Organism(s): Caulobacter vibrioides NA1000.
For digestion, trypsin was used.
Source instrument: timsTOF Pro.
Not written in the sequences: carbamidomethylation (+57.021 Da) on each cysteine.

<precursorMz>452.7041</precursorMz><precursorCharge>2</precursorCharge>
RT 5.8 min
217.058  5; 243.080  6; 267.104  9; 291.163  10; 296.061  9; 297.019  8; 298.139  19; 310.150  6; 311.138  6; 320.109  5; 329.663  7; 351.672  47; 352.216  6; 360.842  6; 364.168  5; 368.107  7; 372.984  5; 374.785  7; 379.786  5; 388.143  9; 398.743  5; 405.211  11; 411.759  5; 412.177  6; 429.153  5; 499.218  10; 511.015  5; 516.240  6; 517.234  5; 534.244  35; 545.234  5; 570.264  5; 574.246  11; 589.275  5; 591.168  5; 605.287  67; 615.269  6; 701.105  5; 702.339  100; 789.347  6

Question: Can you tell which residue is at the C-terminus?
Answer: Lysine (K).

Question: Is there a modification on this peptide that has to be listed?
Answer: Modifications to report: none.

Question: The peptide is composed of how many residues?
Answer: 9 amino acid residues.

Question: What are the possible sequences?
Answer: SDPAENSGK (confidence 99%)

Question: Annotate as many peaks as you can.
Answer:
291.163  y3
405.211  y4
534.244  y5
605.287  y6
702.339  y7
351.672  y7 2+
516.240  y5-H2O
517.234  y5-NH3
298.139  internal-PAE
388.143  internal-ENSG
412.177  internal-PAEN

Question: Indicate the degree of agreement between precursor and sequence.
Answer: Theory gives m/z 452.7040; the error is then +0.3 ppm.

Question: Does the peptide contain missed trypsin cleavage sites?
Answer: None present.

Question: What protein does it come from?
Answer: Protein-methionine-sulfoxide reductase catalytic subunit MsrP (msrP, Q9A4T2), residues 79 to 87.

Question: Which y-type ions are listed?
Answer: y3, y4, y5, y6 and y7.